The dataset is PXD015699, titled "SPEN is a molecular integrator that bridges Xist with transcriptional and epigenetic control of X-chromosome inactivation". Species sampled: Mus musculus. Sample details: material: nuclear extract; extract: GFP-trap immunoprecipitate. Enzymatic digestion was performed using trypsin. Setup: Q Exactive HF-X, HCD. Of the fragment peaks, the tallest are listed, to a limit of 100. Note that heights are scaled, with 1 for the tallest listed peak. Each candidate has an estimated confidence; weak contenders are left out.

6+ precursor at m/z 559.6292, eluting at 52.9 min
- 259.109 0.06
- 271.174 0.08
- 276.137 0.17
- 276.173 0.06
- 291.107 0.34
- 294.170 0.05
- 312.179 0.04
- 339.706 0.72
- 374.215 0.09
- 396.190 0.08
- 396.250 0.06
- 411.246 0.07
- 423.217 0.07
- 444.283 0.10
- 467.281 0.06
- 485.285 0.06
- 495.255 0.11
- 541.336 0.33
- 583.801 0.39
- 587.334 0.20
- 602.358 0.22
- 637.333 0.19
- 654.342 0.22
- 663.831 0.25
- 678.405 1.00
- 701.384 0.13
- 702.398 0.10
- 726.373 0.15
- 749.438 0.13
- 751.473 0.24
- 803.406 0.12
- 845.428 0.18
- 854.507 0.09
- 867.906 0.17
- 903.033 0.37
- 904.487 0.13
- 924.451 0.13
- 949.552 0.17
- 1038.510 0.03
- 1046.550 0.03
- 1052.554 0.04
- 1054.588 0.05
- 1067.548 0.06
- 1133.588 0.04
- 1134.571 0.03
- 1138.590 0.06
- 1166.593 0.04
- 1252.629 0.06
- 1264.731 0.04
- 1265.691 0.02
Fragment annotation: 374.215 [y3 +AQR], 904.487 [y8], 1067.548 [y9 +Y], 1138.590 [y10 +A], 1252.629 [y11 +N], 867.906 [y15^2+], 924.451 [y16^2+ +I], 276.173 [b2 +KF], 1052.554 [b9], 1166.593 [b10 +N], 583.801 [b10^2+], 485.285 [y4-17]
Call: KFVIHPESNNLIIIETDHNAYTEATKAQR (confidence 90%)
PTMs: none
Molecular formula: C148H234N42O47
Monoisotopic mass: 3351.7212 Da
Explained intensity: 17%
Protein match: Splicing factor 3B subunit 3 (Sf3b3, Q921M3)
Protein positions: 787-815
Residues whose order the peaks leave open: K1-F2, V3-N9, E15-H18, T22-K26, A27-R29